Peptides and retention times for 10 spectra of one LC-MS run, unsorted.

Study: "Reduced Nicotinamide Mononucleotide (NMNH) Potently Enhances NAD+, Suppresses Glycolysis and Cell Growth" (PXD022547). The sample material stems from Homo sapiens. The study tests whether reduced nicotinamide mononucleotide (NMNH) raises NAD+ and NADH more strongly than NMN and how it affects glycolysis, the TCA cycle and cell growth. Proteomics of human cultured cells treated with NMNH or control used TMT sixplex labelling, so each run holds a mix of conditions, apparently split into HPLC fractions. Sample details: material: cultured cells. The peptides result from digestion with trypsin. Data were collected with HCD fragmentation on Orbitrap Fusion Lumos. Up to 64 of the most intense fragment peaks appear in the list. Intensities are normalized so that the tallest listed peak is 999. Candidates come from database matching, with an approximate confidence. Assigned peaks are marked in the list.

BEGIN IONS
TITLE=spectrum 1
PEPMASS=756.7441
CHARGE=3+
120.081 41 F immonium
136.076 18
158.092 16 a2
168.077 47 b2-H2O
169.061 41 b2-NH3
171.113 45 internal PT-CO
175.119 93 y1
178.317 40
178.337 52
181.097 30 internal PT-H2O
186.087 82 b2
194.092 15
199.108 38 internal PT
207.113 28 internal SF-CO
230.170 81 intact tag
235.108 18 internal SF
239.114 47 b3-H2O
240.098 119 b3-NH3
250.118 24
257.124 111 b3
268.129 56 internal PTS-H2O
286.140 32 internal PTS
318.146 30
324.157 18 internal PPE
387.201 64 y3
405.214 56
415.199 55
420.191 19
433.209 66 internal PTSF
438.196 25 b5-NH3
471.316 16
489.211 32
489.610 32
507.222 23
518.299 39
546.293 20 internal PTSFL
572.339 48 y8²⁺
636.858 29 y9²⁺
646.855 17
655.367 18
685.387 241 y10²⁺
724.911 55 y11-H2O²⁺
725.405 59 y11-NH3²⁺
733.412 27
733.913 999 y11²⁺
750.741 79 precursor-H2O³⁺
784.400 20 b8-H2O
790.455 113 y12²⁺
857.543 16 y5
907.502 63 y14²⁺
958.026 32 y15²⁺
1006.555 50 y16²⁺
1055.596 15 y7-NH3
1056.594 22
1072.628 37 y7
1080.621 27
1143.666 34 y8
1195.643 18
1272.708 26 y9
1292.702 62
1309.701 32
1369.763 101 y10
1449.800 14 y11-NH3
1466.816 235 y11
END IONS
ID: QGAPTSFLPPEASQLK[TMT6plex]PDR
Match confidence: 99%
Other contenders: n/a
Elution time: 57.9 minutes

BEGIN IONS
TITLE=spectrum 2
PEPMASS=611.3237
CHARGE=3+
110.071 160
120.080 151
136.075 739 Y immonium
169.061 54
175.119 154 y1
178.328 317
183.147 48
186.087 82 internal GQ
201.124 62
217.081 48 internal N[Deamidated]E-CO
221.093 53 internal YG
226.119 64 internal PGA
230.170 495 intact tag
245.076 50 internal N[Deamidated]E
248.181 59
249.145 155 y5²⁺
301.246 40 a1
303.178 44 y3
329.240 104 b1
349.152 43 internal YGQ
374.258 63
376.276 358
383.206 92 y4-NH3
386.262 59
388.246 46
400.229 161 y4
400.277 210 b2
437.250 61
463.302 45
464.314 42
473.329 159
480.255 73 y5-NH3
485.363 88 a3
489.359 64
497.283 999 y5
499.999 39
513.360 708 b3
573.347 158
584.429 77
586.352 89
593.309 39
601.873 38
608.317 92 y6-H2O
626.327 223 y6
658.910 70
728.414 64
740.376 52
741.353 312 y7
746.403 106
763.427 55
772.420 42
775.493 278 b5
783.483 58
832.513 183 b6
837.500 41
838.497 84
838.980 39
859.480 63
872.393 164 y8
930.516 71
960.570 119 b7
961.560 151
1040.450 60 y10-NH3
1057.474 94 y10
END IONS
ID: [TMT6plex]-VALVYGQMN[Deamidated]EPPGAR
Match confidence: 99%
Other contenders: n/a
Elution time: 61.8 minutes

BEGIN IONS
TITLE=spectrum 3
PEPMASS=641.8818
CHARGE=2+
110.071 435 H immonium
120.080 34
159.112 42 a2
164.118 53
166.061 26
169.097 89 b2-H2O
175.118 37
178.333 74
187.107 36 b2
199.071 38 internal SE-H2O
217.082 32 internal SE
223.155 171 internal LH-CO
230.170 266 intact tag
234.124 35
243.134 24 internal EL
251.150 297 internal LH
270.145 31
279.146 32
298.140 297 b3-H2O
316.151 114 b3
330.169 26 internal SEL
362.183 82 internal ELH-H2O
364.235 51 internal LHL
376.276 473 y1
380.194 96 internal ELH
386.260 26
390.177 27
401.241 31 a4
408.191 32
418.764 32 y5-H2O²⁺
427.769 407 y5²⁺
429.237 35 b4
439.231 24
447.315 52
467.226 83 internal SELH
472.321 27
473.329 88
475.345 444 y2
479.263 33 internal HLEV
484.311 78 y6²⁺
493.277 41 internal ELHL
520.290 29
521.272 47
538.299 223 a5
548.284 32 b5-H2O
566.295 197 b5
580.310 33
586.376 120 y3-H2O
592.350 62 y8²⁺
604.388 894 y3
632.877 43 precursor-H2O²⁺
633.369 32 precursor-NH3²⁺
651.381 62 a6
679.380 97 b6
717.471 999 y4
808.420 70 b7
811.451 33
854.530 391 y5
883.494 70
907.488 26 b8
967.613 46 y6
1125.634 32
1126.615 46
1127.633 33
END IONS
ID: VSELHLEVK[TMT6plex]
Match confidence: 99%
Other contenders: n/a
Elution time: 35.5 minutes

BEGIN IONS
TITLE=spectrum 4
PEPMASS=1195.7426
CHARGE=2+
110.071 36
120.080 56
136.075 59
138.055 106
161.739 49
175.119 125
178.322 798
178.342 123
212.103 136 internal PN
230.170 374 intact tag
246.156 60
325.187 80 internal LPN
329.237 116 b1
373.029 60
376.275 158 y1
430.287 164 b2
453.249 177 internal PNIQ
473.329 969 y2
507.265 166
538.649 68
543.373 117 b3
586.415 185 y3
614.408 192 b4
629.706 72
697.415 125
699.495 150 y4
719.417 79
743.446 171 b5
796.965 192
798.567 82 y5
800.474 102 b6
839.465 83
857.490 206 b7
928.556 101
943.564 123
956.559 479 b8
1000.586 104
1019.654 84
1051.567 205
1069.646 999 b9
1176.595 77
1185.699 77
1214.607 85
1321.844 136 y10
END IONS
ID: [TMT6plex]-VTIAQ[Deamidated]GGVLPNIQAVLLPK[TMT6plex]
Match confidence: 99%
Other contenders: n/a
Elution time: 103.3 minutes

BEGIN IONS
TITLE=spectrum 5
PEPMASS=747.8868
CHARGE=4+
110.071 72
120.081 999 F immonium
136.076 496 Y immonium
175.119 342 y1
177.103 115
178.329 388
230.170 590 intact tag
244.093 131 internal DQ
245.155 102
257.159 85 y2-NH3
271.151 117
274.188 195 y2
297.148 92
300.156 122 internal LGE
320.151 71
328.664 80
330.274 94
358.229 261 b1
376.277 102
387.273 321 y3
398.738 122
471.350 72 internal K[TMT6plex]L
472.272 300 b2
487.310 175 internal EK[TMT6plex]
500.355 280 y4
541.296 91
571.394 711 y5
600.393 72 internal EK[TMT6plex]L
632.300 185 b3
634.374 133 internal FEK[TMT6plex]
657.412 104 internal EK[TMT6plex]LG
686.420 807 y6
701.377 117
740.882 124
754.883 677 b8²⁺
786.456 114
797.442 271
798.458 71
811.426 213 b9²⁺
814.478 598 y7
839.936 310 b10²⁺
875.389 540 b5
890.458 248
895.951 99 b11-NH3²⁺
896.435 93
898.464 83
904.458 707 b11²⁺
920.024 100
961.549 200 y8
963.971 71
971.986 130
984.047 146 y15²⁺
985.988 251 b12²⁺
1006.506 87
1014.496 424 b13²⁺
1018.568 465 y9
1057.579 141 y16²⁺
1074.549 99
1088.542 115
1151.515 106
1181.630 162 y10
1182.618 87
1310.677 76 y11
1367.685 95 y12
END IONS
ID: [TMT6plex]-QNC[Carbamidomethyl]DQFEK[TMT6plex]LGEYGFQN[Deamidated]ALIVR
Match confidence: 99%
Other contenders: n/a
Elution time: 80.0 minutes

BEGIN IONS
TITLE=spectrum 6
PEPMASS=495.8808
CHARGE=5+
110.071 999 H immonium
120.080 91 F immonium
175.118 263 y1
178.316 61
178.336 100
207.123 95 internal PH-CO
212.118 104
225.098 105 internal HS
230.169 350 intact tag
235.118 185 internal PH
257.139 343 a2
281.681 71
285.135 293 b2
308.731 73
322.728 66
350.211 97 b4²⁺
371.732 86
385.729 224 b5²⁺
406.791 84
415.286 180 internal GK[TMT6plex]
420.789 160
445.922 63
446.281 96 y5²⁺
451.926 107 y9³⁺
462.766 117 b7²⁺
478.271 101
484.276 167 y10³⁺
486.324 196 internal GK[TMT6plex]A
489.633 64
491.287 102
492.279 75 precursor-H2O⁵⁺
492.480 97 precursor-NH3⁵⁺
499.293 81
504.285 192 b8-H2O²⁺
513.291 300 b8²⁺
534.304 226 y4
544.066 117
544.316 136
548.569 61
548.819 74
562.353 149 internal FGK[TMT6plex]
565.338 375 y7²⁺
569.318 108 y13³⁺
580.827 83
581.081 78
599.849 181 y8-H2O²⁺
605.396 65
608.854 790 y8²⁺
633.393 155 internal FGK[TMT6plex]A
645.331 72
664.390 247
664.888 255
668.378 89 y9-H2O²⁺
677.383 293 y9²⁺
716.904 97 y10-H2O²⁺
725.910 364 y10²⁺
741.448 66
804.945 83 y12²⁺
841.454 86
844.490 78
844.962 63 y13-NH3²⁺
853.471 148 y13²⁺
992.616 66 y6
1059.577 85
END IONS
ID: HFGK[TMT6plex]APGTPHSHTK[TMT6plex]PYVR
Match confidence: 99%
Other contenders: n/a
Elution time: 23.7 minutes

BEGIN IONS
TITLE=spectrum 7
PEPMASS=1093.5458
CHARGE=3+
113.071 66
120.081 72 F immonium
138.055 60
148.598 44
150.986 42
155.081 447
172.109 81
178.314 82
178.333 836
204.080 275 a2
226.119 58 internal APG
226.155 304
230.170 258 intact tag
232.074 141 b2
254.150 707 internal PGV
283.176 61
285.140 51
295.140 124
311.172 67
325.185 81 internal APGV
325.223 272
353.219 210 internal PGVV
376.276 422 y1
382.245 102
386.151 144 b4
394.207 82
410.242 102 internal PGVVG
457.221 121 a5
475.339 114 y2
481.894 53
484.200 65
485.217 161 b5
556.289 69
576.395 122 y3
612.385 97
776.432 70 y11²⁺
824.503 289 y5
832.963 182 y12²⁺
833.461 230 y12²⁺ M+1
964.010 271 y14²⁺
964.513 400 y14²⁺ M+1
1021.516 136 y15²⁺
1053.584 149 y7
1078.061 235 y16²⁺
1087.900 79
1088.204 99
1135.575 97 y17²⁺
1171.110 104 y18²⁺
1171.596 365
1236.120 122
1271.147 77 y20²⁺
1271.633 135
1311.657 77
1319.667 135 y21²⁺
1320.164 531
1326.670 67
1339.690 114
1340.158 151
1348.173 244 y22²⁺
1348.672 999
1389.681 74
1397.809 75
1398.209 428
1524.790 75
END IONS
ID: C[Carbamidomethyl]APGVVGPAEADIDFDIIRNDNDTFTVK[TMT6plex]
Match confidence: 99%
Other contenders: n/a
Elution time: 85.4 minutes

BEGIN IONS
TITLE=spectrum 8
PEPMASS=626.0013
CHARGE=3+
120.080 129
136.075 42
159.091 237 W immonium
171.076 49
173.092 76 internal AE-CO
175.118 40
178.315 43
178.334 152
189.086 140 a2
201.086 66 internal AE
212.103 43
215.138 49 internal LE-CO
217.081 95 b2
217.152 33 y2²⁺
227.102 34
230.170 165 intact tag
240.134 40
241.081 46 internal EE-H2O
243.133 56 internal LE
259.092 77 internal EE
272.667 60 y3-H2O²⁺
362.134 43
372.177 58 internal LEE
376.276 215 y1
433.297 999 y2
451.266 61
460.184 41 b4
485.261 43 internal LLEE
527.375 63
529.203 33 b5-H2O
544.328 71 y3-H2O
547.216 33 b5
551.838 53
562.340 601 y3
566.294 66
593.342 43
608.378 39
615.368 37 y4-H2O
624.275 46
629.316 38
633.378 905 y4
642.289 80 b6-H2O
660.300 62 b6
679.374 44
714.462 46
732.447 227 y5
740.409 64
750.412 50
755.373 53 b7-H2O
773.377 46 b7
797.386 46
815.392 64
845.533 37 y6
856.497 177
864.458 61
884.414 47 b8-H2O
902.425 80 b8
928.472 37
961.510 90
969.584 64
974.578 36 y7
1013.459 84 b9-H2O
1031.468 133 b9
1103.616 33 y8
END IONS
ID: SEWGSLLEELVAEGK[TMT6plex]
Match confidence: 99%
Other contenders: n/a
Elution time: 101.8 minutes

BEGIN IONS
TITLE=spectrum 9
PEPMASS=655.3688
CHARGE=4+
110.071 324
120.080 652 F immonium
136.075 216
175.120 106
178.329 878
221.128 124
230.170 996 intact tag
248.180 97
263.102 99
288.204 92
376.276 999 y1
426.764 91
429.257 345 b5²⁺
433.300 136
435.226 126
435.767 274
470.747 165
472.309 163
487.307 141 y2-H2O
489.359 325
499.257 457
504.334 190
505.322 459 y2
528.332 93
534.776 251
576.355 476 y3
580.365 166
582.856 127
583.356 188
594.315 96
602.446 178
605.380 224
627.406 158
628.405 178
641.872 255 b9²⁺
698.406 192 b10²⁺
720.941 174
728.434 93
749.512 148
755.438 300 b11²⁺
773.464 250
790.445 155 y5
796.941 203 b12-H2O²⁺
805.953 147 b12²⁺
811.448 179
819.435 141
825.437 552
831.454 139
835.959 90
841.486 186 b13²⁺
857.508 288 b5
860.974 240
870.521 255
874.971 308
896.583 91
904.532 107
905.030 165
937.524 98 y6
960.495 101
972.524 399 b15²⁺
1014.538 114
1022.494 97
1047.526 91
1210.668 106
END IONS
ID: LRK[TMT6plex]DDPLTNLNTAFDVAEK[TMT6plex]
Match confidence: 99%
Other contenders: n/a
Elution time: 66.0 minutes

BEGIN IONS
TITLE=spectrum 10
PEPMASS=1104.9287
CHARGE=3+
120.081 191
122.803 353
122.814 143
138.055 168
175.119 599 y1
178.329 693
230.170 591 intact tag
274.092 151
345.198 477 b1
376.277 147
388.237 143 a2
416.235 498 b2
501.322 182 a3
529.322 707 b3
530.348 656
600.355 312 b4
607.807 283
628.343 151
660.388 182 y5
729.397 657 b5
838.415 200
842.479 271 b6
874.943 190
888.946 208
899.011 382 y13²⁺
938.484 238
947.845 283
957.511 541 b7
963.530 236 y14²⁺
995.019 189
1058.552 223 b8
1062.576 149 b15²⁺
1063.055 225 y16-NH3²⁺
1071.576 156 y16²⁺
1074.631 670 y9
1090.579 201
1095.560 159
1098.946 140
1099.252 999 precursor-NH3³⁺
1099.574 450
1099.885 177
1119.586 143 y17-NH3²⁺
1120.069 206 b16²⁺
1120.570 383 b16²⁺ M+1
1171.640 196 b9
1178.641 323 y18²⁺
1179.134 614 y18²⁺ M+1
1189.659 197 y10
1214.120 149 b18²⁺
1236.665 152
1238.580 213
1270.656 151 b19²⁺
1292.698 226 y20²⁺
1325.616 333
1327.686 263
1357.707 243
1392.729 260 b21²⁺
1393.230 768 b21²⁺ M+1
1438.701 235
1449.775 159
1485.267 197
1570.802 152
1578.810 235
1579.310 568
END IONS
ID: [TMT6plex]-DAIAELDTLSEESYK[TMT6plex]DSTLIMQLLR
Match confidence: 99%
Other contenders: n/a
Elution time: 107.2 minutes